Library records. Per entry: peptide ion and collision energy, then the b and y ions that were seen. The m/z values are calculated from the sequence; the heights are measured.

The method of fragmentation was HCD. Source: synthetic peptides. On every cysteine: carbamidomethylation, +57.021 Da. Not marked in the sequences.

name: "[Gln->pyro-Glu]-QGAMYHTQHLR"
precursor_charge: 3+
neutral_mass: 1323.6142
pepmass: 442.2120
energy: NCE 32
masses: [954.490, 791.427, 654.368, 607.298, 578.788, 553.320, 543.269, 477.749, 425.262, 396.217, 371.138, 327.688, 288.203, 240.098, 213.135, 175.119, 169.061]
heights: [5, 19, 100, 6, 8, 24, 44, 75, 35, 96, 6, 20, 22, 7, 7, 30, 15]
label: ["y7", "y6", "y5", "y10++", "y9++", "y4", "y8++", "y7++", "y3", "y6++", "b4", "y5++", "y2", "b3", "y3++", "y1", "b2"]

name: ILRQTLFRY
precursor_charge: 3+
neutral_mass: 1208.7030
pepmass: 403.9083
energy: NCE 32
masses: [827.441, 699.382, 612.383, 598.335, 548.817, 511.335, 492.275, 485.251, 383.277, 338.182, 182.081]
heights: [6, 5, 13, 10, 100, 3, 24, 34, 3, 4, 2]
label: ["y6", "y5", "b5", "y4", "y8++", "b4", "y7++", "y3", "b3", "y2", "y1"]

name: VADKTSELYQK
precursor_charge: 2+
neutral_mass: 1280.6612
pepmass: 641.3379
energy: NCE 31
masses: [1111.563, 1007.504, 996.536, 868.441, 844.441, 767.393, 731.357, 591.804, 556.285, 551.319, 515.282, 438.235, 286.140, 275.171, 258.145, 171.113, 147.113]
heights: [30, 16, 18, 100, 34, 45, 26, 70, 59, 26, 14, 20, 20, 32, 34, 23, 64]
label: ["y9", "b9", "y8", "y7", "b8", "y6", "b7", "y10++", "y9++", "y4", "b5", "y3", "b3", "y2", "b5++", "b2", "y1"]

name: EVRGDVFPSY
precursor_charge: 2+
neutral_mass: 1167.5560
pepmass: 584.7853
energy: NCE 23
masses: [987.489, 803.405, 656.336, 557.268, 513.234, 494.248, 450.732, 402.206, 366.166, 269.113, 182.081]
heights: [10, 100, 11, 2, 6, 7, 9, 2, 69, 3, 9]
label: ["b9", "b7", "b6", "b5", "y4", "b9++", "b8++", "b7++", "y3", "y2", "y1"]

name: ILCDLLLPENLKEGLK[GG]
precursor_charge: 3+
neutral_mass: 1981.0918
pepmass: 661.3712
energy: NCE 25
masses: [1367.789, 1254.705, 1141.621, 1044.568, 935.011, 915.526, 878.469, 841.485, 801.483, 798.454, 740.940, 728.401, 688.399, 684.398, 627.856, 615.317, 571.314, 560.304, 502.233, 458.267, 431.261, 387.206, 374.240, 261.156, 227.175]
heights: [2, 9, 71, 3, 14, 9, 56, 16, 4, 17, 7, 37, 10, 12, 34, 41, 100, 4, 29, 3, 4, 10, 3, 28, 35]
label: ["y11", "y10", "y9", "y8", "y15++", "y7", "y14++", "b7", "y6", "y13++", "y12++", "b6", "y5", "y11++", "y10++", "b5", "y9++", "y4", "b4", "y7++", "y3", "b3", "y2", "y1", "b2"]